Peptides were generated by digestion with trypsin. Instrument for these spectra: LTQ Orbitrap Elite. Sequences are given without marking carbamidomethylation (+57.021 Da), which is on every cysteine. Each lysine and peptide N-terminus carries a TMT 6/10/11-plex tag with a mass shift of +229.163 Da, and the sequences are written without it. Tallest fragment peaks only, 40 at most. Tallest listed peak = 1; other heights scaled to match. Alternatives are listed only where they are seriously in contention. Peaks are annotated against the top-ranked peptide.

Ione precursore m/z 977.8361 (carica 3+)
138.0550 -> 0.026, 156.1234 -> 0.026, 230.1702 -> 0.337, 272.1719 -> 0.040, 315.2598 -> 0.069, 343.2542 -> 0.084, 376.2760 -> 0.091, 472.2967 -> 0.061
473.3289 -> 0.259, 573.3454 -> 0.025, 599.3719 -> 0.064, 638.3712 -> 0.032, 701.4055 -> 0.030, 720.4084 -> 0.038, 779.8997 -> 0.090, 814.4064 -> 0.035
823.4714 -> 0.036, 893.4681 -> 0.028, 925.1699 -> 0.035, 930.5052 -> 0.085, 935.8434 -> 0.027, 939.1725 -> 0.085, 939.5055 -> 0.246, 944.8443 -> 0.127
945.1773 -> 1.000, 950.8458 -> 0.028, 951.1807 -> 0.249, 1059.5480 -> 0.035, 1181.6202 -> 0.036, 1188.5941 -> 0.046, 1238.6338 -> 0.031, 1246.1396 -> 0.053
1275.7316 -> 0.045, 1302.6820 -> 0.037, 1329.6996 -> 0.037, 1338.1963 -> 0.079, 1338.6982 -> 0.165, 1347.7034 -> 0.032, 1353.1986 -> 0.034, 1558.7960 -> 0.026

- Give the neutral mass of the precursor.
  Evaluating 3 × (m/z − 1.00728) gives 2930.486 Da.

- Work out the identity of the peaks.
  230.1702 whole tag | 315.2598 a1 | 343.2542 b1 | 376.2760 y1 | 472.2967 b2 | 573.3454 b3 | 638.3712 y7-H3PO4++ | 701.4055 b4 | 720.4084 y4 | 779.8997 b11++ | 814.4064 b12-H3PO4++ | 823.4714 y10-H3PO4++ | 930.5052 b6 | 945.1773 parent-H3PO4+++ | 1059.5480 b7 | 1181.6202 y16-H3PO4++ | 1188.5941 b8 | 1246.1396 y17-H3PO4++ | 1275.7316 y7-H3PO4 | 1558.7960 b11

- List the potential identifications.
  IETQTQEEVRDS[+79.9663]KENTEK (confidence 98%)

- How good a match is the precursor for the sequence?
  Theoretical m/z 977.8354; mass error +0.8 ppm.

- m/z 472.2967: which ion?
  The signal at m/z 472.2967 corresponds to b2, namely the first 2 residues (IE), charge 1+.

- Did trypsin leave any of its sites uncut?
  2 missed: after R10 and K13.